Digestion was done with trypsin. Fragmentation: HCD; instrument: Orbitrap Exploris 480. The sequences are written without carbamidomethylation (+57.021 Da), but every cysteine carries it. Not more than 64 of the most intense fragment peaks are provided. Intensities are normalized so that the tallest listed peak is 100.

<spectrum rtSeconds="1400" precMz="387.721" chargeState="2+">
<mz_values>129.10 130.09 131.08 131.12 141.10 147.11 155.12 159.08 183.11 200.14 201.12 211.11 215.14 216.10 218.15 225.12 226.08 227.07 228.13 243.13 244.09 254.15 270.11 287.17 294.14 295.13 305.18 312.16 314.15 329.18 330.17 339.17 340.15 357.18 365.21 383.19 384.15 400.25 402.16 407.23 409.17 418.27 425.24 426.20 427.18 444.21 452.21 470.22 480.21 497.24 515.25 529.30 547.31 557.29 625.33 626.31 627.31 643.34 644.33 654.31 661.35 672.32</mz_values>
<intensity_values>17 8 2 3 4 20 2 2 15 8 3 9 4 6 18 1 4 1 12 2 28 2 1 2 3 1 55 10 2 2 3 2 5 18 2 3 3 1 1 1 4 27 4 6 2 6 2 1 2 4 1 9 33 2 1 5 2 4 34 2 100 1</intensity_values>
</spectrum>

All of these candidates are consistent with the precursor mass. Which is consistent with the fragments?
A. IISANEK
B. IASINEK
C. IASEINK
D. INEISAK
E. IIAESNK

Result: D, INEISAK.

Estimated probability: 0.99
Peak annotations: y6 (661.35), y3 (305.18), y6-NH3 (644.33), y5 (547.31), int. NE (244.09), y4 (418.27), y1 (147.11), y2 (218.15), b3 (357.18), y1-H2O (129.10), b2 (228.13), int. EIS-H2O (312.16), b2-NH3 (211.11), y5-H2O (529.30), y1-NH3 (130.09), a2 (200.14), int. NEIS (444.21), int. NE-CO (216.10), b3-NH3 (340.15), int. EI-CO (215.14), y6-H2O (643.34), int. NE-H2O (226.08), y2-NH3 (201.12), int. EIS (330.17), b3-H2O (339.17), y3-H2O (287.17), int. EI (243.13), int. SA (159.08), b5 (557.29), a3 (329.18), int. SA-CO (131.08), int. EI-H2O (225.12), y4-H2O (400.25)